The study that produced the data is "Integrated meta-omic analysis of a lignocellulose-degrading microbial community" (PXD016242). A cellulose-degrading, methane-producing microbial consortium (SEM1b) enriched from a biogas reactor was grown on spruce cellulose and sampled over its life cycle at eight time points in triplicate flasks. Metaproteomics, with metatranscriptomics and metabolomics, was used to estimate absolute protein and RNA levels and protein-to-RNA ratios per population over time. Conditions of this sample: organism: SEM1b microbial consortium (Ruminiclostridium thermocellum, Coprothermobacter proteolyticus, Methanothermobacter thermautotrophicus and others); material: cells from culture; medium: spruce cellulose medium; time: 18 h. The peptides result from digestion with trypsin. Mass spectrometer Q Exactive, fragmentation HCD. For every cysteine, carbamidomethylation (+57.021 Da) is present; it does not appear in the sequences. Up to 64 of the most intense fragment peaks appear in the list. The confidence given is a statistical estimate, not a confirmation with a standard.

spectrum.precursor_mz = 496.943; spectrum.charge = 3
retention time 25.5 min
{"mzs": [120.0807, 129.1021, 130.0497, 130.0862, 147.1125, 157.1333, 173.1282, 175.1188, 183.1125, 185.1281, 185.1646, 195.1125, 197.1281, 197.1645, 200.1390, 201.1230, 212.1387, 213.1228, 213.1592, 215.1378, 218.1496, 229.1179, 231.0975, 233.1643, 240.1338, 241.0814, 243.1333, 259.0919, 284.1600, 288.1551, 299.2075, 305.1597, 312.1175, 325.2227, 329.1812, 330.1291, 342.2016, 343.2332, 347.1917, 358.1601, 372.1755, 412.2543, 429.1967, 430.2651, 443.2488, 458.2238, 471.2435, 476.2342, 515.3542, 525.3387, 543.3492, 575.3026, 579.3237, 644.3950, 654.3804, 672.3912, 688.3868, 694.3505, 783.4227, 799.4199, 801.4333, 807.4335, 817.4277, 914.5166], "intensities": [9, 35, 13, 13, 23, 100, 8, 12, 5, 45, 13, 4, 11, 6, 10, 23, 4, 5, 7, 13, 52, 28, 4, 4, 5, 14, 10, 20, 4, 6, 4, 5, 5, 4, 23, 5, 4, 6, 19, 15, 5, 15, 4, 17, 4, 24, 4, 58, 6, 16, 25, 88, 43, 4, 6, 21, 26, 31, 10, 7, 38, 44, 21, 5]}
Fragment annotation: 147.1125 is y1, 218.1496 is y2, 347.1917 is y3, 476.2342 is y4, 575.3026 is y5, 288.1551 is y5^2, 688.3868 is y6, 817.4277 is y7, 343.2332 is b3, 430.2651 is b4, 543.3492 is b5, 672.3912 is b6, 801.4333 is b7, 914.5166 is b8, 129.1021 is y1-H2O, 130.0862 is y1-NH3, 200.1390 is y2-H2O, 201.1230 is y2-NH3, 329.1812 is y3-H2O, 458.2238 is y4-H2O, 799.4199 is y7-H2O, 212.1387 is b2-H2O, 213.1228 is b2-NH3, 325.2227 is b3-H2O, 412.2543 is b4-H2O, 525.3387 is b5-H2O, 654.3804 is b6-H2O, 783.4227 is b7-H2O, 515.3542 is a5, 644.3950 is a6, 185.1646 is internal IV-CO, 197.1281 is internal TL-H2O, 213.1592 is internal IV, 215.1378 is internal TL, 229.1179 is internal VE, 231.0975 is internal EE-CO, 241.0814 is internal EE-H2O, 243.1333 is internal LE, 259.0919 is internal EE, 312.1175 is internal EEA-H2O, 330.1291 is internal EEA, 342.2016 is internal EIV, 358.1601 is internal VEE, 372.1755 is internal LEE, 429.1967 is internal VEEA, 443.2488 is internal LSLE, 471.2435 is internal EEIV
Leading candidate: KTLSLEEIVEEAK (confident)
Calculated mass: 1487.8083 Da
Bond coverage: 10 of 12
Species: Acetivibrio thermocellus
Precursor neutral mass: 1487.807 Da
Order not shown by the fragments: K1-L3